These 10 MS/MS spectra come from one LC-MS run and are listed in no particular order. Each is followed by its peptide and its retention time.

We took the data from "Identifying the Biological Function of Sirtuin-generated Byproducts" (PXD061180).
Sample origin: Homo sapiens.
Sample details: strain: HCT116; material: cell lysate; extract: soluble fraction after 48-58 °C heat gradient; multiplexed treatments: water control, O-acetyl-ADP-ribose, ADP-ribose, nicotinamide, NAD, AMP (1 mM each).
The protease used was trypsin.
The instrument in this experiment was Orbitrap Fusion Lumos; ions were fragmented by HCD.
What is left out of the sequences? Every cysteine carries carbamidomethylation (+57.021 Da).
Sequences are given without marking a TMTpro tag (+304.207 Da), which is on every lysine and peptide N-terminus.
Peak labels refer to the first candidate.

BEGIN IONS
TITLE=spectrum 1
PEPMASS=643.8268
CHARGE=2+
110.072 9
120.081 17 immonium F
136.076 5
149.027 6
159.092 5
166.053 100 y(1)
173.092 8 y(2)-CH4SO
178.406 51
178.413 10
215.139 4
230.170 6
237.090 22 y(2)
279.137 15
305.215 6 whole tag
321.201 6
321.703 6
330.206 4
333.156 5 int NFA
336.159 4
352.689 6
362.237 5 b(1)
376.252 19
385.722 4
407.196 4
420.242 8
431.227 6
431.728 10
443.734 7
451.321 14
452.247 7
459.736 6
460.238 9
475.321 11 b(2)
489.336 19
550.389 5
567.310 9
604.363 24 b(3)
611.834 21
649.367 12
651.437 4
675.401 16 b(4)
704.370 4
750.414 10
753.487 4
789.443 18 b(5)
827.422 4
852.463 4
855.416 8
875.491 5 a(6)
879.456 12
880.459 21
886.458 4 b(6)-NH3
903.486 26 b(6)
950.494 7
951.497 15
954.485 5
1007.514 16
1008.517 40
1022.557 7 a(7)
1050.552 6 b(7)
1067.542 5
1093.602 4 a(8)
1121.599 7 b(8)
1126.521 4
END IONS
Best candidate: GLEANNFAM(+15.99) (confidence 90%)
Eluted at 25.9 min

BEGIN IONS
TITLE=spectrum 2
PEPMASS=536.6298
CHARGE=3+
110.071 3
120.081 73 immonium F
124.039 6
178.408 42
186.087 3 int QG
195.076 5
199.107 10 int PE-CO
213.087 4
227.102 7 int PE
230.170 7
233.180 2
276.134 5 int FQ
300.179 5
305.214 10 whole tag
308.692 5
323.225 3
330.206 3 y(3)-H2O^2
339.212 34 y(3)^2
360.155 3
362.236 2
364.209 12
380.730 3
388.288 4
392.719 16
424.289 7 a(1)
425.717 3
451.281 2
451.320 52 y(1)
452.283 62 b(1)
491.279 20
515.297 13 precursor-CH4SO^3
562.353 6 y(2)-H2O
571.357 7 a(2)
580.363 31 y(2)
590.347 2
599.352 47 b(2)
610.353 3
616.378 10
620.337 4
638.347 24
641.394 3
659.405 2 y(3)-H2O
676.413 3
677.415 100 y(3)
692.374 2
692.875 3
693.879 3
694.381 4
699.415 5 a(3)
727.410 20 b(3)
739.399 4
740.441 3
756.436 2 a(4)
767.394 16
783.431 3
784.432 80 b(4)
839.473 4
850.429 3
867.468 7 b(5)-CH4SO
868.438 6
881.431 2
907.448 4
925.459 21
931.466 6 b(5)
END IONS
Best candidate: FFQGM(+15.99)PEK (confidence 99%)
Eluted at 33.8 min

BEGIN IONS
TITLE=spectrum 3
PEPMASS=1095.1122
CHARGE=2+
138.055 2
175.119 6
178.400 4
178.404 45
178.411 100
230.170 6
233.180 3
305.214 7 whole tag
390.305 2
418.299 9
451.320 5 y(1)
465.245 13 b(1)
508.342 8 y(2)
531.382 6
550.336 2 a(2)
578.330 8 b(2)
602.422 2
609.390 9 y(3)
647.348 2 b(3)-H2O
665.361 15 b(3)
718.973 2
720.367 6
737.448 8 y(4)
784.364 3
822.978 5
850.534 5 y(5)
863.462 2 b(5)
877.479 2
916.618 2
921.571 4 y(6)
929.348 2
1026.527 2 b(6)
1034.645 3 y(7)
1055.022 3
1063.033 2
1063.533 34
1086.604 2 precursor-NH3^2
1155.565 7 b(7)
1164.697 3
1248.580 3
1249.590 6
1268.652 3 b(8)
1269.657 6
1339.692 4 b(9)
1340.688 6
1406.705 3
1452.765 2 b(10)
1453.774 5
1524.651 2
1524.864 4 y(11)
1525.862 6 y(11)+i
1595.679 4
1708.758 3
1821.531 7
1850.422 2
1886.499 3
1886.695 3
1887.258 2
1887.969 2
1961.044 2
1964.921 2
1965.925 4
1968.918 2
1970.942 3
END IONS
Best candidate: CLSPTYELALQTGK (confidence 99%)
Eluted at 60.8 min

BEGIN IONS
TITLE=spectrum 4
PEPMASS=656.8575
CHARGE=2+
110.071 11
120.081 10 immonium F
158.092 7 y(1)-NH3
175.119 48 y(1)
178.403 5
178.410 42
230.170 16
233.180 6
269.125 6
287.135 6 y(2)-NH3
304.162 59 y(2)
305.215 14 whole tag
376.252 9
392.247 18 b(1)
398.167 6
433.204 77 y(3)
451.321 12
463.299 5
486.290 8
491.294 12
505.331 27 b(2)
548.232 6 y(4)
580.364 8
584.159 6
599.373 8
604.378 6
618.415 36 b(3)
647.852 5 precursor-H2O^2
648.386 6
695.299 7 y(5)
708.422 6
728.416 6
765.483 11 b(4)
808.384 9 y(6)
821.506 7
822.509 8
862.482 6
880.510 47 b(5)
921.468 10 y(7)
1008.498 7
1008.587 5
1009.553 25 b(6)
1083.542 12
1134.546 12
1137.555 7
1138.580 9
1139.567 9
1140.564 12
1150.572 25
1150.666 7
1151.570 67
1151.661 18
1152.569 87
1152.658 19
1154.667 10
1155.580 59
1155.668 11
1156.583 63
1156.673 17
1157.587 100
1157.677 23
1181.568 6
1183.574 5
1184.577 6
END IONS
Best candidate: SIIFDEER (confidence 99%)
Eluted at 31.9 min

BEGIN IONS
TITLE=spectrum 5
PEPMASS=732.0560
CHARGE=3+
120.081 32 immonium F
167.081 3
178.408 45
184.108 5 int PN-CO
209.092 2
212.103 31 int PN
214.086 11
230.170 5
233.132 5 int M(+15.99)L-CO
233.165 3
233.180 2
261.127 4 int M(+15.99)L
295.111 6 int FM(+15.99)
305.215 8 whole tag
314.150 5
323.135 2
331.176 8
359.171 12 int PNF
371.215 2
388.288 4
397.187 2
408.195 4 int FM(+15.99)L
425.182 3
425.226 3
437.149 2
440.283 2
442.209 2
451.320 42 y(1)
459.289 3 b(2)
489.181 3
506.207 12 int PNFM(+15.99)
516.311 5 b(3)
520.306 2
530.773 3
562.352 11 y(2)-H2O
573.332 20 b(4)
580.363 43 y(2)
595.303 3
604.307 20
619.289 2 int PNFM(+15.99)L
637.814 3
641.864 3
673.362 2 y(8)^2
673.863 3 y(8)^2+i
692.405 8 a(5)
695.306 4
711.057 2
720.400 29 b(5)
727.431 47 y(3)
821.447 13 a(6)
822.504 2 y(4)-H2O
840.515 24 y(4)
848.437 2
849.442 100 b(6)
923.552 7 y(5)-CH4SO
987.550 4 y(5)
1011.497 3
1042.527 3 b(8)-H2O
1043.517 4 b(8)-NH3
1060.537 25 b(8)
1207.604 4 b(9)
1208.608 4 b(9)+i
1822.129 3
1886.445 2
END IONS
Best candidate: PGGGFEPNFM(+15.99)LFEK (confidence 99%)
Eluted at 84.0 min

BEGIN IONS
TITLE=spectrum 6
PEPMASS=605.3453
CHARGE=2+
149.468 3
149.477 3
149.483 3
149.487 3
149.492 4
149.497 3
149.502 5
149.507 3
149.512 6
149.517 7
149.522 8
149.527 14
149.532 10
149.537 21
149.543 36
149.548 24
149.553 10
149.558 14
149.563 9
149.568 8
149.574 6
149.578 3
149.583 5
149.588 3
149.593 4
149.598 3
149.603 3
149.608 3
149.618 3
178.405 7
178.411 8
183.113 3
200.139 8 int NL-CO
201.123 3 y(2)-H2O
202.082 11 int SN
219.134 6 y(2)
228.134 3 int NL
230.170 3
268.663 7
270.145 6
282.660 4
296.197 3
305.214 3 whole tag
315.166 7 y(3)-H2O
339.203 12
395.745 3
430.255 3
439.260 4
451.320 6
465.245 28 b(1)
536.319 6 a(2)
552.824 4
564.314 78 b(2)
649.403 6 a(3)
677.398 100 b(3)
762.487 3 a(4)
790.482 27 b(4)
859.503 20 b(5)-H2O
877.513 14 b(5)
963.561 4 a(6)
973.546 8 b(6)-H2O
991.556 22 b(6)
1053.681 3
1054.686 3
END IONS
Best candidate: CVLLSNLS (confidence 99%)
Eluted at 59.6 min

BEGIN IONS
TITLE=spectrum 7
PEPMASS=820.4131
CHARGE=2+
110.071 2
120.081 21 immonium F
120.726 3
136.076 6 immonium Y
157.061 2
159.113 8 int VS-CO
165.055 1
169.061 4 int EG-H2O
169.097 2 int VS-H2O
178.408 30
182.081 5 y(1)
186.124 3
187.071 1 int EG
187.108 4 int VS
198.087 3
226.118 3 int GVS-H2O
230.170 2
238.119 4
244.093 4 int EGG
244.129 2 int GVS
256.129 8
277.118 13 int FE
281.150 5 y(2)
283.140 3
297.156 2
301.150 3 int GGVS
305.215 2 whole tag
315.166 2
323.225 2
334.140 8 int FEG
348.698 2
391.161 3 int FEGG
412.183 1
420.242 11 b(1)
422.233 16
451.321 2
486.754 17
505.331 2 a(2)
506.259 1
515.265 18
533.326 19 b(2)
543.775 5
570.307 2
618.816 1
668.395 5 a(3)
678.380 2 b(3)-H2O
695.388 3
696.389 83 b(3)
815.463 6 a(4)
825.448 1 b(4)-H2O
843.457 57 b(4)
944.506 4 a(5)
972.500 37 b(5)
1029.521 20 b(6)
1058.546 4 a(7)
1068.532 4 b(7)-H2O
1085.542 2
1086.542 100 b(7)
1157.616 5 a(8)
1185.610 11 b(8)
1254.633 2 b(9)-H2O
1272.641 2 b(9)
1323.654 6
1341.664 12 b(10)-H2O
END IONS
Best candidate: DLYFEGGVSSVY (confidence 99%)
Eluted at 69.4 min

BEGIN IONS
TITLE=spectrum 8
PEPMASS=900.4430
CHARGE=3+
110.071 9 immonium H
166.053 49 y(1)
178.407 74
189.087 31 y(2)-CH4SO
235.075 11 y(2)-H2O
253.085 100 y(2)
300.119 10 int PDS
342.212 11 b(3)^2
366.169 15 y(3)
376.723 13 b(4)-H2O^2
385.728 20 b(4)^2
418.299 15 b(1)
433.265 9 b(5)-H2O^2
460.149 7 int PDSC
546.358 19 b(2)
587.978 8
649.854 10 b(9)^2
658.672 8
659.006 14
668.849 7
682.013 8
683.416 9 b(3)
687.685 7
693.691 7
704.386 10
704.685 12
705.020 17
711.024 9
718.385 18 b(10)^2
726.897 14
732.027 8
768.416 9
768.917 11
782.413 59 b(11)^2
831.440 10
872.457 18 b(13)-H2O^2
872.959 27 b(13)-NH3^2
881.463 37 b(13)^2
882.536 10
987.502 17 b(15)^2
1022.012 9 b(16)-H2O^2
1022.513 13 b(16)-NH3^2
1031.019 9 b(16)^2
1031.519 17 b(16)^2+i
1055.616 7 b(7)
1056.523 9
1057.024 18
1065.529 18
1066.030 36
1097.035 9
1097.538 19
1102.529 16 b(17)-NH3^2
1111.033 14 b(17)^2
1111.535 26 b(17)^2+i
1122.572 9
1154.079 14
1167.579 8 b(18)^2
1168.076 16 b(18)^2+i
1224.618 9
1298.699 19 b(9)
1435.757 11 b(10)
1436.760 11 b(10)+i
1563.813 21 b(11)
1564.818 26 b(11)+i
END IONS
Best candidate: IQHSITAQDHQPTPDSCIISM(+15.99) (confidence 99%)
Eluted at 25.5 min

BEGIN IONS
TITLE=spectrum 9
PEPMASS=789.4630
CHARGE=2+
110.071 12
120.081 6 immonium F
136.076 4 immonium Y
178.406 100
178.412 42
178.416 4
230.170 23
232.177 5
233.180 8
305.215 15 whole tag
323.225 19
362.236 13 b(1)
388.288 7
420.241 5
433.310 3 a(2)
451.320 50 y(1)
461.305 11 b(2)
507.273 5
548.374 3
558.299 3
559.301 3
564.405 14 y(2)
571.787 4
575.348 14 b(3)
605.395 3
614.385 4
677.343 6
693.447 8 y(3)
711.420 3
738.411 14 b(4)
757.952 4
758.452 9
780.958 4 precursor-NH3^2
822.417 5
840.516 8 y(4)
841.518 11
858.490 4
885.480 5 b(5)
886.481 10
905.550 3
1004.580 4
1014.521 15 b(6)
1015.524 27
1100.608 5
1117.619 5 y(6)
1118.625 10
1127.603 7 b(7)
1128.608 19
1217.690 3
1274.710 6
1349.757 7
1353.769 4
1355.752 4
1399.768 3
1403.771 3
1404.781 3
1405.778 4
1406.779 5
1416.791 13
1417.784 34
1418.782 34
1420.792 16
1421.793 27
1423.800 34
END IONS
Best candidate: GVNYFEIK (confidence 99%)
Eluted at 51.1 min

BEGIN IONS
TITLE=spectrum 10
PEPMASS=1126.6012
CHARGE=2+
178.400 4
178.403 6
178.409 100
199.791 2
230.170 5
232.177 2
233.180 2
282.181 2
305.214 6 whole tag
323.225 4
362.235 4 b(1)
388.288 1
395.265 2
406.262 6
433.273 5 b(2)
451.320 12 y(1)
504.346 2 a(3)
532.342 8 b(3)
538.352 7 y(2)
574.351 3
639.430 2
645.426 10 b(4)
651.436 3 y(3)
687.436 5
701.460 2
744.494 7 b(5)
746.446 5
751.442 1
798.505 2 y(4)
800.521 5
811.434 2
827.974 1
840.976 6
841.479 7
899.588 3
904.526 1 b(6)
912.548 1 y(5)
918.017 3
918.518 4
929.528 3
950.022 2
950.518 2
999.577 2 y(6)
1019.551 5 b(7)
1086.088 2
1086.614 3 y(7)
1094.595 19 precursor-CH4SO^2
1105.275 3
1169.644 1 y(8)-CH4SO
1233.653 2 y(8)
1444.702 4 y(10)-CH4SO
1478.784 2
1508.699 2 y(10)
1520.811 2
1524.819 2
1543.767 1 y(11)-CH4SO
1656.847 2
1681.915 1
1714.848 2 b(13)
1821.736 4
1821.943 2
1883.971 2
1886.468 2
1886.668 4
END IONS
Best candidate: GAVLVCDM(+15.99)SSNFLSK (confidence 99%)
Eluted at 58.5 min